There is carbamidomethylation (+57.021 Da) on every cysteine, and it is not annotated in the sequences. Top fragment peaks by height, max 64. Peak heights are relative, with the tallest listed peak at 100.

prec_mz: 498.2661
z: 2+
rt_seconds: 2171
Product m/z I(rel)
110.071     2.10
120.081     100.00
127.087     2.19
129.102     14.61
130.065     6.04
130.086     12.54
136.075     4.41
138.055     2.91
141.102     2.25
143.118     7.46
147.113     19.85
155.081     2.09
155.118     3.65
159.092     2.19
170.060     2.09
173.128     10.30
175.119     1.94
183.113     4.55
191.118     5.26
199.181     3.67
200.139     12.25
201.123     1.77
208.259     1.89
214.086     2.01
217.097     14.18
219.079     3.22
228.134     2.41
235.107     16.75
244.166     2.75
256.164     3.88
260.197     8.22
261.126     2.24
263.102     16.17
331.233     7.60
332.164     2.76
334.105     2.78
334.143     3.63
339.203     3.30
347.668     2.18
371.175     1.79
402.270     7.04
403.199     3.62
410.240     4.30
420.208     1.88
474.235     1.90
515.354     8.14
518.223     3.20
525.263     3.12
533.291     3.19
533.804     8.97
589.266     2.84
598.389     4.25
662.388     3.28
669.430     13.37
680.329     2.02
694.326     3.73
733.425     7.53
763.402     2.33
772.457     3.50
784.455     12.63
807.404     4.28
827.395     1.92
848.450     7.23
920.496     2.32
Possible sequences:
  FDAM[Oxidation]LAALK (0.99)
Formula: C45H74N10O13S
Intensity explained: 63%
Cleavages seen: 8 of 8
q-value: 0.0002
Peak identities:
imm. F	120.081
y1-H2O	129.102
y1-NH3	130.086
y1	147.113
internal AM[Oxidation]	219.079
a2	235.107
internal LAA	256.164
y2	260.197
internal M[Oxidation]L	261.126
b2	263.102
y3	331.233
internal AM[Oxidation]L	332.164
internal DAM[Oxidation]	334.105
y4	402.270
internal AM[Oxidation]LA	403.199
y5	515.354
y6-CH4SO	598.389
y6	662.388
y7-CH4SO	669.430
y7	733.425
y8-CH4SO	784.455
y8	848.450

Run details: The peptides result from digestion with trypsin. Recorded with HCD fragmentation (instrument: Q Exactive).